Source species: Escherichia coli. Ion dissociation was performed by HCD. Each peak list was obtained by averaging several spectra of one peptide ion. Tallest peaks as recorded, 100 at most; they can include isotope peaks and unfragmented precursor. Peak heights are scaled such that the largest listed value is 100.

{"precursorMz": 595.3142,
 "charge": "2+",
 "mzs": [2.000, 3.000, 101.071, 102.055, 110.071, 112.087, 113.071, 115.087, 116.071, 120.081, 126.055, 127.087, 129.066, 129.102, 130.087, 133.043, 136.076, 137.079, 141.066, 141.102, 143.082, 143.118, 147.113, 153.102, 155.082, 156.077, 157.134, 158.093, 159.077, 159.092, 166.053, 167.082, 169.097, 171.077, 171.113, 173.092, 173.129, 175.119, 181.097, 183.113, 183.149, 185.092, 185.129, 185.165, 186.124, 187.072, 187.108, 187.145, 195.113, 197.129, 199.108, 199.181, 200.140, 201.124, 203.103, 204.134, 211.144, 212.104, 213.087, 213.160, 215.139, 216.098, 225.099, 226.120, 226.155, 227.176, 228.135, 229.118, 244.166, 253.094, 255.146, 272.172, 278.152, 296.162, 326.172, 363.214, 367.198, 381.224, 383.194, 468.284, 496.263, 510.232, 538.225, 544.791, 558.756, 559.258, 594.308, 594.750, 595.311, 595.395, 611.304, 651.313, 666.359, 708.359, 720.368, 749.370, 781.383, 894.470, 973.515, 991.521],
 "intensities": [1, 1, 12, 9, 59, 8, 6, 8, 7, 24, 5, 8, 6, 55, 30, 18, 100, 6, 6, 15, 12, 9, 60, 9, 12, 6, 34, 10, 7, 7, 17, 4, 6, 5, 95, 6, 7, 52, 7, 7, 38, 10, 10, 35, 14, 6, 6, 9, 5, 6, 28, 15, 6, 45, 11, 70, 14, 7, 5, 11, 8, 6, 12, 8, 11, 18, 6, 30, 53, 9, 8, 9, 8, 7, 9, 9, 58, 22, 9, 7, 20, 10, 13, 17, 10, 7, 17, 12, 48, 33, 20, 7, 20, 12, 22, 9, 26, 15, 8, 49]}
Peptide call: TPPIDGIDHPK, 99%
Mods: none | Source protein: 2,4-dienoyl-CoA reductase [(2E)-enoyl-CoA-producing] (fadH, P42593) | Protein positions: 470-480 | Stretches of unproven order: G6-D8
Peaks accounted for: imm. H at 110.071, y1-H2O+ at 129.102, y1-NH3+ at 130.087, y1+ at 147.113, a2+ at 171.113, b2-H2O+ at 181.097, b2+ at 199.108, y2-H2O+ at 226.155, y2+ at 244.166, b3-H2O+ at 278.152, b3+ at 296.162, internal-PID at 326.172, y3-H2O+ at 363.214, y3+ at 381.224, internal-PIDG at 383.194, y10++ at 544.791, parent++ at 595.311, internal-PIDGID at 611.304, y6+ at 666.359, y7+ at 781.383, y8+ at 894.470, y9-H2O+ at 973.515, y9+ at 991.521